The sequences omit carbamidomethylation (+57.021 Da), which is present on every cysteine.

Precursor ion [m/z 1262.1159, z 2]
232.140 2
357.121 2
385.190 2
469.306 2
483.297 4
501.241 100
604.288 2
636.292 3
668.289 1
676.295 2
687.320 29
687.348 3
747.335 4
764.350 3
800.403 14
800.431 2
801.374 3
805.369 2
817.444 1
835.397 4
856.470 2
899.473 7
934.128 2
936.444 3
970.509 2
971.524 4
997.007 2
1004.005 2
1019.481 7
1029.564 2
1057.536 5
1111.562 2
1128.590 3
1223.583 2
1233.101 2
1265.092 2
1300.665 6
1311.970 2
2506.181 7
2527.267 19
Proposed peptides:
- AYVSNTGAATTWTAASAVLWPGDGR, secure, 99%
Mods: none; Calculated mass: 2522.2190 Da; Precursor error: -0.7 ppm; Neutral mass: 2522.217 Da
Assignments: 232.140 = y(2) | 501.241 = y(5) | 687.320 = y(6) | 800.403 = y(7) | 899.473 = y(8) | 970.509 = y(9) | 1057.536 = y(10) | 1128.590 = y(11) | 1300.665 = y(13) | 636.292 = b(6) | 764.350 = b(8) | 835.397 = b(9) | 936.444 = b(10) | 1223.583 = b(12) | 1111.562 = y(11)-NH3 | 676.295 = b(7)-NH3 | 747.335 = b(8)-NH3 | 1019.481 = b(11)-H2O

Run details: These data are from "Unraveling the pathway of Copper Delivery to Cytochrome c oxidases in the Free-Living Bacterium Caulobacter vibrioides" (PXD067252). Sample source (organism): Caulobacter vibrioides NA1000. Experimental condition: strain: NA1000; material: whole cells. Protein cleavage by trypsin. The mass spectrometer used for acquisition was timsTOF Pro.